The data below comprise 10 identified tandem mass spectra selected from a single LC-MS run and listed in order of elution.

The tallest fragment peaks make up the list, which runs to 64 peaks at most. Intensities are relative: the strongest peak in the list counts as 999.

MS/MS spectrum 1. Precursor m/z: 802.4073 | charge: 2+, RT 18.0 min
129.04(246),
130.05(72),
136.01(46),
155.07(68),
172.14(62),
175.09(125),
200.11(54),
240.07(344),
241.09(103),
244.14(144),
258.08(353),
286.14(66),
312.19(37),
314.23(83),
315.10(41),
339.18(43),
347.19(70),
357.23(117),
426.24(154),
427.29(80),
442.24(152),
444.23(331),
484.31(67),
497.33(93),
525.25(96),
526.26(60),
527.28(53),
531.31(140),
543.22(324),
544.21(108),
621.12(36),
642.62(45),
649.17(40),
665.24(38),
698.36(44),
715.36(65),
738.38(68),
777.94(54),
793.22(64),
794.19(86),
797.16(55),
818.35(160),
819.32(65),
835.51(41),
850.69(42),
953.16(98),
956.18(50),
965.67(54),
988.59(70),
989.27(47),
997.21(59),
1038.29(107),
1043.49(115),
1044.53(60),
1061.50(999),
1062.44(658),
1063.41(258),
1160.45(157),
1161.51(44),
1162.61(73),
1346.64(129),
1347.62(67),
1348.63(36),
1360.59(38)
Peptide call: EKWVPEITHHCPK
Confidence in the match: 90%
Peak identities: y1-H2O (129.04); b2-H2O (240.07); y2 (244.14); b2 (258.08); y3 (347.19); b3-H2O (426.24); b3 (444.23); y4 (484.31); b4-H2O (525.25); y9++ (531.31); b4 (543.22); b4 isotope (544.21); y5 (621.12); p-NH3++ (794.19); y7-NH3 (818.35); y7-NH3 isotope (819.32); y7 (835.51); y9-H2O (1043.49); y9 (1061.50); y9 isotope (1062.44); y10 (1160.45); y10 isotope (1161.51); y11 (1346.64); y11 isotope (1347.62); b11 (1360.59)

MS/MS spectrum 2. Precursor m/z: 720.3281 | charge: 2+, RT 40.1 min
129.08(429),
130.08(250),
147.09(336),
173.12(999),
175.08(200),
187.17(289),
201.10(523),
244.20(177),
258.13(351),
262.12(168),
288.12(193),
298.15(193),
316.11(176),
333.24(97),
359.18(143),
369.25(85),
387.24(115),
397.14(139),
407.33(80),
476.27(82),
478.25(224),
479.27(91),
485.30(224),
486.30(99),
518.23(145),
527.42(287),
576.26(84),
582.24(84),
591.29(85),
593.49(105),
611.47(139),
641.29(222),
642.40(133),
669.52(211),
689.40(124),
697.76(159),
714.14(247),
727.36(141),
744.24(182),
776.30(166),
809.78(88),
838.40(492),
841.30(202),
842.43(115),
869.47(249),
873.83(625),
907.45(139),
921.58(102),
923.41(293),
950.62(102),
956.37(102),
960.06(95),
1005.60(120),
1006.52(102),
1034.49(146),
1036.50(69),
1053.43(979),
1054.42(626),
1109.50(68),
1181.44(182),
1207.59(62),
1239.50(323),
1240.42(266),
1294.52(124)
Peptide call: SIGEPDSLYGCGGGK
Confidence in the match: 90%
Peak identities: y1-H2O (129.08); y1 (147.09); a2 (173.12); b2 (201.10); b3 (258.13); a4 (359.18); b4-H2O (369.25); b4 (387.24); y6 (478.25); y6 isotope (479.27); y11++ (527.42); y7 (641.29); y9 (841.30); y9 isotope (842.43); y10 (956.37); y11-NH3 (1036.50); y11 (1053.43); y11 isotope (1054.42); y13 (1239.50); y13 isotope (1240.42)

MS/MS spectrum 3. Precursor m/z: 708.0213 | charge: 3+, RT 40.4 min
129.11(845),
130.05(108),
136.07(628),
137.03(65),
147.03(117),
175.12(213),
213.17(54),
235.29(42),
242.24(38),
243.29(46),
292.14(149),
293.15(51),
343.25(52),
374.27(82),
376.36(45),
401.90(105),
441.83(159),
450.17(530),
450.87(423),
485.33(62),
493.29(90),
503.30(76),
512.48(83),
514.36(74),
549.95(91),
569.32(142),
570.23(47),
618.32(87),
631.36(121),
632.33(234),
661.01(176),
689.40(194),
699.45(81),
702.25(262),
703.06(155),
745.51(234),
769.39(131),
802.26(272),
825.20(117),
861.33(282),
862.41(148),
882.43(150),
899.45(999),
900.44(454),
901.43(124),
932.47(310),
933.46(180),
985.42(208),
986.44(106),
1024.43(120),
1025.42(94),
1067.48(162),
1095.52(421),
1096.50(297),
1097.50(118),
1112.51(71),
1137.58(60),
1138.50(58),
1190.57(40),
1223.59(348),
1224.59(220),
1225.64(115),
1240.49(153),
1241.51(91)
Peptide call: RQNVAYEYLCHLEEAKR
Confidence in the match: 90%
Peak identities: a1 (129.11); imm. Y (136.07); y1 (175.12); y3 (374.27); y7++ (441.83); y4-H2O (485.33); y8++ (493.29); y4 (503.30); y9++ (549.95); b5 or b9++ (569.32); y10++ (631.36); y5 (632.33); b11++ (689.40); p-H2O+++ (702.25); y6 (745.51); b7 (861.33); y7 (882.43); y8 (985.42); y8 isotope (986.44); b8 (1024.43); b8 isotope (1025.42); b9 (1137.58); b10 (1240.49); b10 isotope (1241.51)

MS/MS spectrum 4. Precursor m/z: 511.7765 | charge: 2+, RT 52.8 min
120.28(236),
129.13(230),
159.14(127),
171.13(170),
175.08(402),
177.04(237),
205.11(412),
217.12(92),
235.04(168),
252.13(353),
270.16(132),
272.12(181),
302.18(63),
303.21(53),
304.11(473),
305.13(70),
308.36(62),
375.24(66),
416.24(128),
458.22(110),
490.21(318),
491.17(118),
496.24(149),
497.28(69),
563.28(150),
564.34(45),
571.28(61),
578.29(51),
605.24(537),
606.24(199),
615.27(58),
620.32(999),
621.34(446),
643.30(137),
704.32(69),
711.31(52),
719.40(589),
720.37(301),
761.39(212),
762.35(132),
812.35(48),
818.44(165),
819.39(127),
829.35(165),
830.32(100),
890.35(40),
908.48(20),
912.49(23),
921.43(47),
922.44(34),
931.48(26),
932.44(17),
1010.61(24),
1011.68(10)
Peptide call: TCVVGFAGLR
Confidence in the match: 90%
Peak identities: y1 (175.08); a2 (177.04); b2 (205.11); y2-H2O (270.16); b3 (304.11); a4 (375.24); y4 (416.24); y5 (563.28); y5 isotope (564.34); y6 (620.32); y6 isotope (621.34); y7 (719.40); y7 isotope (720.37); y8 (818.44); y9 (921.43); y9 isotope (922.44)

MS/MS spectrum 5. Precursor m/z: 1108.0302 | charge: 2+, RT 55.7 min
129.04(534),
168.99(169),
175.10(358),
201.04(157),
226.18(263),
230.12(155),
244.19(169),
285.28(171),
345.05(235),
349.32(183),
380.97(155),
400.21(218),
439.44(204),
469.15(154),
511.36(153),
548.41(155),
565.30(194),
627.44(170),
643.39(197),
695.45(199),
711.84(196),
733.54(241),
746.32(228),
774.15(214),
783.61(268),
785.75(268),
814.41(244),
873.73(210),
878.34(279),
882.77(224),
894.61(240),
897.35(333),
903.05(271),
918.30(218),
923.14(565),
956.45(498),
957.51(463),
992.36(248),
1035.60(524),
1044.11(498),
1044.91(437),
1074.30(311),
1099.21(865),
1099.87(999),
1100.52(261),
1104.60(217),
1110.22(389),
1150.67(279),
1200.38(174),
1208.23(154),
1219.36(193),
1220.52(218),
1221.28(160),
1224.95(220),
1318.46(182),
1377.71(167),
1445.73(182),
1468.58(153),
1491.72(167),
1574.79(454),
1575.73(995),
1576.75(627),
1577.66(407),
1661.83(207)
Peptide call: KPLENLSDEDRFMMQFSK
Confidence in the match: 90%
Modified residues: none
Chemical formula: C96H151N25O31S2
Precursor mass error: +0.4 ppm
Matched intensity: 34%
Peak identities: y1-H2O (129.04); b2 (226.18); y3 (380.97); b5-NH3 (565.30); b6 (695.45); b8 (897.35); y7 (918.30); y17++ (1044.11); y8 (1074.30); p-H2O++ (1099.21); p-NH3++ (1099.87); y10 (1318.46); b13 (1575.73); b13 isotope (1576.75)

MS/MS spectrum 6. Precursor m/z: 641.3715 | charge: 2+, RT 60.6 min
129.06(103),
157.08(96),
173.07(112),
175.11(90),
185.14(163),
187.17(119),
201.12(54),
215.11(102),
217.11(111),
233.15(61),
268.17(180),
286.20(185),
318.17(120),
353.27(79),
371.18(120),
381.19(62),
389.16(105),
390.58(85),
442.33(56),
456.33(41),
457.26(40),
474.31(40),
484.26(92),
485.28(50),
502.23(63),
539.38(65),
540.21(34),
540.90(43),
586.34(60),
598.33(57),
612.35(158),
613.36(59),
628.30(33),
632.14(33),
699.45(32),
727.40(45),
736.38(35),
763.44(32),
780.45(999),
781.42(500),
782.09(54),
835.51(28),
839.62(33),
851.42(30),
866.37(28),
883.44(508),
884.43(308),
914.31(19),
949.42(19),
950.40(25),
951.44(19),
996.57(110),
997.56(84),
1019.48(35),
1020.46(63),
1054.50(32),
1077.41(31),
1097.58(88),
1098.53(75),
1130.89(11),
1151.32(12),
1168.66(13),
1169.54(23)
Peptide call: LATLCPAPVLQR
Confidence in the match: 90%
Peak identities: a2 or y1-H2O (157.08); y1 (175.11); b2 (185.14); b3-H2O (268.17); b3 (286.20); a4 (371.18); b4-H2O (381.19); y7++ (390.58); y8++ (442.33); a5 (474.31); b5-H2O (484.26); b5 (502.23); y5 (612.35); y5 isotope (613.36); y7-NH3 (763.44); y7 (780.45); y7 isotope (781.42); y8 (883.44); y8 isotope (884.43); y9 (996.57); y9 isotope (997.56); y10 (1097.58); y10 isotope (1098.53); y11 (1168.66)

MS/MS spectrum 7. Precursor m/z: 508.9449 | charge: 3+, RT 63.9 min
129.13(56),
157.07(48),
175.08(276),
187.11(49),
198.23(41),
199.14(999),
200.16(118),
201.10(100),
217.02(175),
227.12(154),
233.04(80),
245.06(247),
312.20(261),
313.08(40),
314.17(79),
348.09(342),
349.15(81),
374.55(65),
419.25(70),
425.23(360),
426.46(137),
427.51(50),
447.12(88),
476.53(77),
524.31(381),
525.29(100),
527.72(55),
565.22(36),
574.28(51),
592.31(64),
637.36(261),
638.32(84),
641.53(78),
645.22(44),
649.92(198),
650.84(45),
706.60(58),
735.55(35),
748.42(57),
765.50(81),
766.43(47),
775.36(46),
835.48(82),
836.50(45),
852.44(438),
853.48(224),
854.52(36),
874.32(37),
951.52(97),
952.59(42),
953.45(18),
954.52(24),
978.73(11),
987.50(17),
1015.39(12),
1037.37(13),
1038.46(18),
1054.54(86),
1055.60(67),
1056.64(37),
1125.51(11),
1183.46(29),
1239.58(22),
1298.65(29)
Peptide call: LIDECVSQIVLHR
Confidence in the match: 90%
Peak identities: y1 (175.08); a2 (199.14); b2 (227.12); y2 (312.20); a3 (314.17); y3 (425.23); y8++ (476.53); y4 (524.31); y4 isotope (525.29); y9++ (527.72); b5 (574.28); y10++ (592.31); y5 (637.36); y5 isotope (638.32); y11++ (649.92); y12++ (706.60); y6-NH3 (748.42); y6 (765.50); y6 isotope (766.43); y7-NH3 (835.48); y7-NH3 isotope (836.50); y7 (852.44); y7 isotope (853.48); y8 (951.52); y8 isotope (952.59); y9 (1054.54); y9 isotope (1055.60); y10 (1183.46); y11 (1298.65)

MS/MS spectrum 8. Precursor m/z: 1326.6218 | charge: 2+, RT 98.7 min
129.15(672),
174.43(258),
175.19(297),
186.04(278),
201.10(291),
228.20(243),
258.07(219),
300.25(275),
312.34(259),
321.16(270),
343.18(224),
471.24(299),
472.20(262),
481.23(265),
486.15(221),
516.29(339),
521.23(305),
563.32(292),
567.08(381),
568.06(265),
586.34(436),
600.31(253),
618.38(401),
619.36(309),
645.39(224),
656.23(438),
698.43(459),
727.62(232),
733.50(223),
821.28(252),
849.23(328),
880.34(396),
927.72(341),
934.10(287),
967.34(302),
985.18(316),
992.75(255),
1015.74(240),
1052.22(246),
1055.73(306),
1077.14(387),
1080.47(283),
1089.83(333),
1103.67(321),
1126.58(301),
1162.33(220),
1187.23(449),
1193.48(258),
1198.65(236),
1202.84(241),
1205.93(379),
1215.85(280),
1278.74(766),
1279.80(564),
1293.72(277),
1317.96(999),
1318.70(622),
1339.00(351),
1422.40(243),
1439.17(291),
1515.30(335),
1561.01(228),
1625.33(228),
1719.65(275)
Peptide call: QITKEDFATFDYILCMDESNLR
Confidence in the match: 90%
Peak identities: y1 (175.19); b3 (343.18); b4 (471.24); b5 (600.31); y5 (618.38); b6-NH3 (698.43); y6 (733.50); y8 (967.34); y9 (1080.47); y10 (1193.48); y20++ (1205.93); p-H2O++ (1317.96); y14 (1719.65)

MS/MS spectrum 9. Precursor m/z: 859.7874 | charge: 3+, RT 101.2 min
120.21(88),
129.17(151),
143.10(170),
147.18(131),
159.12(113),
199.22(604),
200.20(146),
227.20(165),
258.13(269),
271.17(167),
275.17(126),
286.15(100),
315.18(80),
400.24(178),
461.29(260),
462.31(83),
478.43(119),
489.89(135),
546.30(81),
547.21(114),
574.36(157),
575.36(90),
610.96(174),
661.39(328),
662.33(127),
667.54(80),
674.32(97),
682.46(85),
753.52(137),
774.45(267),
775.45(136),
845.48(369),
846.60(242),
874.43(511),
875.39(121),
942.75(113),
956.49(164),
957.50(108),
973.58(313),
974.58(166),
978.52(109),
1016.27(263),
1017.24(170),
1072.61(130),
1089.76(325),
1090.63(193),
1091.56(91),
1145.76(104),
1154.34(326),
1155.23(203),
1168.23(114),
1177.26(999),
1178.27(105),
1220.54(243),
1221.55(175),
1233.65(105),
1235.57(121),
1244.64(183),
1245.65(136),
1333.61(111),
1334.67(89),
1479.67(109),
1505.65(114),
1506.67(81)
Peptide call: AAQEFFQRLELGDVQALSLWQK
Confidence in the match: 99%
Modified residues: none
Chemical formula: C118H181N31O34
Precursor mass error: +0.6 ppm
Matched intensity: 62%
Peak identities: imm. F (120.21); y1-H2O (129.17); b2 (143.10); y1 (147.18); imm. W (159.12); y2-NH3 (258.13); b3 (271.17); y2 (275.17); b4 (400.24); y3 (461.29); y3 isotope (462.31); b8++ (489.89); b9++ (546.30); b5 (547.21); y4 (574.36); b10++ (610.96); y5 (661.39); y5 isotope (662.33); b11++ (667.54); b13++ (753.52); y6 (774.45); y6 isotope (775.45); y7 (845.48); y7 isotope (846.60); y16++ (942.75); y8-NH3 (956.49); y8-NH3 isotope (957.50); y8 (973.58); y8 isotope (974.58); b8 (978.52); y17++ (1016.27); y9 (1072.61); y18++ (1089.76); y19++ (1154.34); b10 (1220.54); b10 isotope (1221.55); y11 (1244.64); y11 isotope (1245.65); b11 (1333.61); b11 isotope (1334.67); b13 (1505.65); b13 isotope (1506.67)

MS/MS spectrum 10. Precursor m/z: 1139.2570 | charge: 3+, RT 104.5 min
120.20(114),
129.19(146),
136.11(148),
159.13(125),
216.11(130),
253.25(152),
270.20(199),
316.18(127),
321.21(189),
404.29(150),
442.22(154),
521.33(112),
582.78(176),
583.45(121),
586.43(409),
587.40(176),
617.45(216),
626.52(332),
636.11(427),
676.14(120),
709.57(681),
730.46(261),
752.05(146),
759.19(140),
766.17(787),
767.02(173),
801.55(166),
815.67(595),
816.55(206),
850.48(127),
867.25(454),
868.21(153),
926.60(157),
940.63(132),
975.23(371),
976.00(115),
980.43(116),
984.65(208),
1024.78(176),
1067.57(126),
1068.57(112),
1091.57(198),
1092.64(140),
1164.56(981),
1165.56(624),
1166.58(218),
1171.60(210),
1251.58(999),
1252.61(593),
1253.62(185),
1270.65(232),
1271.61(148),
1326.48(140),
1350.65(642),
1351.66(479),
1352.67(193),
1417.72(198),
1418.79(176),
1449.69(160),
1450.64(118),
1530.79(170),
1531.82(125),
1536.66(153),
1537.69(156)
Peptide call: LRPLSYPQTDVFLVCFSVVSPSSFENVKEK
Confidence in the match: 90%
Peak identities: imm. F (120.20); imm. Y (136.11); b2 (270.20); y3 (404.29); y10++ (582.78); b10++ (586.43); y5 (617.45); y11++ (626.52); b11++ (636.11); b12++ (709.57); b6 (730.46); b13++ (766.17); b14++ (815.67); b15++ (867.25); b16++ (940.63); b17-H2O++ (975.23); y8 (980.43); y9 (1067.57); y10 (1164.56); y10 isotope (1165.56); b10 (1171.60); y11 (1251.58); y11 isotope (1252.61); b11 (1270.65); b11 isotope (1271.61); y12 (1350.65); y12 isotope (1351.66); b12 (1417.72); b12 isotope (1418.79); y13 (1449.69); y13 isotope (1450.64); b13 (1530.79); b13 isotope (1531.82); y14 (1536.66); y14 isotope (1537.69)

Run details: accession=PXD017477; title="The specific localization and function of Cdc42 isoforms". The biological material was derived from Homo sapiens. Recorded for this sample: strain: HEK; material: cell lysate; extract: GFP-Trap immunoprecipitation, on-bead trypsin/LysC digest; time: 2 days after transfection. Protease: trypsin. Data were collected with HCD fragmentation on Orbitrap Fusion. Low-resolution MS/MS; allow 0.5 m/z on fragment masses.